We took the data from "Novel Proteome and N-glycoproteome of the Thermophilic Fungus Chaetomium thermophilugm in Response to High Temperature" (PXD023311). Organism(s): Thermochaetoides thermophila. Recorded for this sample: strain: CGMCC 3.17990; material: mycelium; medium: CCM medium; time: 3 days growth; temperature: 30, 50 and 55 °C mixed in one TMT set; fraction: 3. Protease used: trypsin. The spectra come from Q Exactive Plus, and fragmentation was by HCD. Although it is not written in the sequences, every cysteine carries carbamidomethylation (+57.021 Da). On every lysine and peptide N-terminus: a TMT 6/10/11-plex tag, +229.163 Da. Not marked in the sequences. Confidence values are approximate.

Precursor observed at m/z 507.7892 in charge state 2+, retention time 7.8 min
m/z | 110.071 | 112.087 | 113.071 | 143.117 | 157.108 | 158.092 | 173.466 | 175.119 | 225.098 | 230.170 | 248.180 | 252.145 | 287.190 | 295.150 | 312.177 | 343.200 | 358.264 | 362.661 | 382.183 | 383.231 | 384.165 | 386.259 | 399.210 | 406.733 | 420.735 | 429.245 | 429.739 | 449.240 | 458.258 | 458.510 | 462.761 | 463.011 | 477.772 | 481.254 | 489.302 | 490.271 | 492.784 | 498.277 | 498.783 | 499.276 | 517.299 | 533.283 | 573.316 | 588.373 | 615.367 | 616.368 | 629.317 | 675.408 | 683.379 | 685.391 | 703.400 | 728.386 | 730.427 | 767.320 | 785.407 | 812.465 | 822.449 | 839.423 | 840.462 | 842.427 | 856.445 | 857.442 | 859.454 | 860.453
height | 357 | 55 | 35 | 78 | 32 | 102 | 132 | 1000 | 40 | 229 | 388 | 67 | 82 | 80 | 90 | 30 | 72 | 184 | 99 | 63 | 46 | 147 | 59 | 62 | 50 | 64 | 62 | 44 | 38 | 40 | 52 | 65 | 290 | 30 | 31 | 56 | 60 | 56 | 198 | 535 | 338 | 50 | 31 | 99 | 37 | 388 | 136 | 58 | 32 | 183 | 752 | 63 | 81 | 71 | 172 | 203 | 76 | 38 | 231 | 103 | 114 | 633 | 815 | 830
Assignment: GVMVSHR (confidence 0.99)
Molecular formula: C40[13C]4H76N13[15N]O11S | Theoretical neutral mass: 1013.5643 Da | Precursor mass error: -0.5 ppm | Intensity explained: 55%
Assignments: 110.071: immonium H, 112.087: immonium R-NH3, 157.108: y_1-H2O, 158.092: y_1-NH3, 175.119: y_1, 225.098: internal SH, 230.170: tag ion, 287.190: b_1, 295.150: y_2-NH3, 312.177: y_2, 358.264: a_2, 382.183: y_3-NH3, 386.259: b_2, 399.210: y_3, 420.735: b_6++, 481.254: y_4-NH3, 489.302: a_3, 498.277: y_4, 498.783: p-H2O++, 499.276: p-NH3++, 517.299: b_3, 588.373: a_4, 616.368: b_4, 629.317: y_5, 675.408: a_5, 685.391: b_5-H2O, 703.400: b_5, 728.386: y_6, 812.465: a_6, 822.449: b_6-H2O, 840.462: b_6